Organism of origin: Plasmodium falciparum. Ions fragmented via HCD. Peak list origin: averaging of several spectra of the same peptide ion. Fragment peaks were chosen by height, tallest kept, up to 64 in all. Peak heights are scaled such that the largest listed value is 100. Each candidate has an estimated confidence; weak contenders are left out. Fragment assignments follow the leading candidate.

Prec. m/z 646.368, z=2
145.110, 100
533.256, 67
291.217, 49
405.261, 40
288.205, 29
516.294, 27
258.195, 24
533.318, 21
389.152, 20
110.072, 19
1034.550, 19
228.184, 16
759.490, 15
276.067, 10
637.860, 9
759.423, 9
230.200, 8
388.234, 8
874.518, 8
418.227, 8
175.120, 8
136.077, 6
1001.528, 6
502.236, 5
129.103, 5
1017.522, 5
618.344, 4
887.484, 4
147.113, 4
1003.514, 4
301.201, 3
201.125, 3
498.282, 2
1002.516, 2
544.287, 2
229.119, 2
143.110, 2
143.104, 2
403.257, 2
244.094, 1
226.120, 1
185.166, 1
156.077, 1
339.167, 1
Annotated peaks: 291.217 -> y1 +K[+144.1021], 405.261 -> y2 +N, 533.318 -> y3 +Q, 759.490 -> y5 +LI, 874.518 -> y6 +D, 1034.550 -> y7 +C[+57.0215], 258.195 -> b1 +[+144.1021]-I, 418.227 -> b2 +C[+57.0215], 533.256 -> b3 +D, 759.423 -> b5 +LI, 887.484 -> b6 +Q, 1001.528 -> b7 +N, 388.234 -> y2-NH3, 516.294 -> y3-NH3, 1017.522 -> y7-NH3, 230.200 -> a1, 637.860 -> precursor-NH3^2+, 201.125 -> internal DL-CO, 229.119 -> internal DL, 276.067 -> internal C[+57.0215]D, 389.152 -> internal C[+57.0215]DL, 502.236 -> internal C[+57.0215]DLI, 145.110 -> whole tag, 1002.516 -> b7 isotope
Best hit: [+144.1021]-IC[+57.0215]DLIQNK[+144.1021]
How sure: very high, 99%
Modified residues: an iTRAQ 4-plex tag on the N-terminus, carbamidomethylation on C2 and an iTRAQ 4-plex tag on K8 | Matched intensity: 81% | Order taken from the database: none